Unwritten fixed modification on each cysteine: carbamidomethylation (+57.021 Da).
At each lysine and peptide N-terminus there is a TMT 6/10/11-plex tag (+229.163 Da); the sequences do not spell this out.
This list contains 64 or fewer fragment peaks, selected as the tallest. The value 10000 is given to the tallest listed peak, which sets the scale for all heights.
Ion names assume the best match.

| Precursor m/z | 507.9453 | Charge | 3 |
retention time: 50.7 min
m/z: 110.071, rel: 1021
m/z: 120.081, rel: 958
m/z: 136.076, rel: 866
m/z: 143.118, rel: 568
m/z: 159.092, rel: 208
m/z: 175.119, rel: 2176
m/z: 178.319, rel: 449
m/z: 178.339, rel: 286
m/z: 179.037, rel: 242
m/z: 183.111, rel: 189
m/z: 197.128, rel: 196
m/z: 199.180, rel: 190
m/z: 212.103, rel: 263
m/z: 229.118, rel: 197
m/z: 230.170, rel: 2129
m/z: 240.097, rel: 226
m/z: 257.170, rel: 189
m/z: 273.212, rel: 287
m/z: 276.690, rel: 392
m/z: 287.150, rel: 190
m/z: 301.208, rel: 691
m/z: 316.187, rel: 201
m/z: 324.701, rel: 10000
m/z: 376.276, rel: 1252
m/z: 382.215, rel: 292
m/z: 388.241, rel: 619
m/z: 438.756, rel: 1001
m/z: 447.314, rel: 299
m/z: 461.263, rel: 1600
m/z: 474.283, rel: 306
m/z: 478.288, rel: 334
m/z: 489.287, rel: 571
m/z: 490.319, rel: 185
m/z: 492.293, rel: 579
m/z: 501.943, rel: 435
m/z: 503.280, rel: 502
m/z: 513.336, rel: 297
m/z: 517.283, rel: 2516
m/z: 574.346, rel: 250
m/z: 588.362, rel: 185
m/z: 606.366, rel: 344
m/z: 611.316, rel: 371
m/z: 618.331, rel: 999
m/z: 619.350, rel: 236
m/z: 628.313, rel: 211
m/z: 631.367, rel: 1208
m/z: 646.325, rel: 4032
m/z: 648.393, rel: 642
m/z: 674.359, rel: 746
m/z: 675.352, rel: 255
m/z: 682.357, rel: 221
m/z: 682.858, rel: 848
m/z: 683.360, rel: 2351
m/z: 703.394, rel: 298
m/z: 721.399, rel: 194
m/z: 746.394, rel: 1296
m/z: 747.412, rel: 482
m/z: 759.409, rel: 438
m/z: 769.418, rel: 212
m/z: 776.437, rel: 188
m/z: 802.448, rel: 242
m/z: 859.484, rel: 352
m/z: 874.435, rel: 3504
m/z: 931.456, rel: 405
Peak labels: 175.12 [y1] | 478.29 [y3] | 648.39 [y5] | 324.70 [y5 2+] | 382.22 [y6 2+] | 438.76 [y7 2+] | 503.28 [y8 2+] | 611.32 [y10 2+] | 301.21 [b1] | 388.24 [b2] | 517.28 [b3] | 646.33 [b4] | 759.41 [b5] | 874.44 [b6] | 931.46 [b7] | 674.36 [b10 2+] | 461.26 [y3-NH3] | 574.35 [y4-NH3] | 631.37 [y5-NH3] | 316.19 [y5-NH3 2+] | 746.39 [y6-NH3] | 859.48 [y7-NH3] | 628.31 [b4-H2O] | 273.21 [a1] | 489.29 [a3] | 618.33 [a4] | 501.94 [precursor-H2O 3+] | 229.12 [int(LD)] | 474.28 [int(GLFR)] | 120.08 [F immonium] | 230.17 [intact tag]
Matches:
1. ASEELDGLFRR | 99%
PTMs: only the fixed ones
Formula: C63[13C]4H109N18[15N]O21
Calculated mass: 1520.8150 Da
Precursor error: -0.6 ppm
Backbone bonds with an ion: 9 of 10
Taxon: Homo sapiens

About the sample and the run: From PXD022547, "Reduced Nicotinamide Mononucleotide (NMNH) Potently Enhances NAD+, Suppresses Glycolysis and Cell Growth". Biological source: Homo sapiens. Sample details: material: cultured cells. enzyme=trypsin. Mass spectrometer Orbitrap Fusion Lumos, fragmentation HCD.